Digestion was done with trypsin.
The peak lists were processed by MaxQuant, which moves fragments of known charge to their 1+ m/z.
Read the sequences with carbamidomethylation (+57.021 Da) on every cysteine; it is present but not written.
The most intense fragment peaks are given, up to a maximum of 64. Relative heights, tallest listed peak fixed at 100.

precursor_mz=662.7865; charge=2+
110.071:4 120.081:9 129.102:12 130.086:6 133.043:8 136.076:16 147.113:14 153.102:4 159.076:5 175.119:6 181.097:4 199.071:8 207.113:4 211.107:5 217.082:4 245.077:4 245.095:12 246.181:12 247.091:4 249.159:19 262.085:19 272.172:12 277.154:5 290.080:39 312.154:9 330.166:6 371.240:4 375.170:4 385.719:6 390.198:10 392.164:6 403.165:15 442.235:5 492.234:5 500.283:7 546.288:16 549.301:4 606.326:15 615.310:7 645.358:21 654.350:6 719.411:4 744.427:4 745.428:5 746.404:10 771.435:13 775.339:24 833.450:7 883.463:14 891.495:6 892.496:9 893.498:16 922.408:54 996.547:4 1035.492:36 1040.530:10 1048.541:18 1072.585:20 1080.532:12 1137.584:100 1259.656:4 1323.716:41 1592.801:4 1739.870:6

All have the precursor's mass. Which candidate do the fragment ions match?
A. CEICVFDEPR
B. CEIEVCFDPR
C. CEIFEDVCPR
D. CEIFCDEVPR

Option: D; peptide: CEIFCDEVPR.

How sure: 99%
What each peak is: 120.081 = imm(F); 133.043 = a1; 175.119 = y1; 262.085 = a2; 272.172 = y2; 290.080 = b2; 371.240 = y3; 375.170 = a3; 403.165 = b3; 500.283 = y4; 615.310 = y5; 775.339 = y6; 922.408 = y7; 1035.492 = y8